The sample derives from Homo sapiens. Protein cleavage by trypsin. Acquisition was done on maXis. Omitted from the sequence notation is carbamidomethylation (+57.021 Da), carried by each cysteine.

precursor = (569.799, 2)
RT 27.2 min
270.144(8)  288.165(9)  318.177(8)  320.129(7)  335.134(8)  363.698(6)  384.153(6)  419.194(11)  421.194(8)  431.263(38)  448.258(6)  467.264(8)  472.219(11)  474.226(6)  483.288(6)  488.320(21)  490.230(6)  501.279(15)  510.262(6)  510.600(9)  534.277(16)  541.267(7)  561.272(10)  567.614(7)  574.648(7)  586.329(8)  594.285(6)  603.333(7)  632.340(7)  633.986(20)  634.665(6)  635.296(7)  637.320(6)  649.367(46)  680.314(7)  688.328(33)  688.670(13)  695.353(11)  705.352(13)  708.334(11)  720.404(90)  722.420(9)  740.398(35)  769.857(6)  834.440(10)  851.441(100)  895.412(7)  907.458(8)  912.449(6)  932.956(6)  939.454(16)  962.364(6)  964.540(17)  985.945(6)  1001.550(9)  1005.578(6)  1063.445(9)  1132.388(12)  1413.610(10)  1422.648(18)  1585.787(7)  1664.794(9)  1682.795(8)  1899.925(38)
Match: SSIMAFAIGNK
Probability correct: 99%
PTMs: none
Explained intensity: 39%
Cleavages seen: 6 of 10
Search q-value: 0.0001
Protein match: Collagen alpha-3(VI) chain (COL6A3, P12111)
Species: Homo sapiens
Annotated peaks:
b3-H2O: 270.144
y3: 318.177
b4: 419.194
y4: 431.263
b5-H2O: 472.219
b5: 490.230
y6-NH3: 632.340
y6: 649.367
b7: 708.334
y7: 720.404
y8: 851.441
y9: 964.540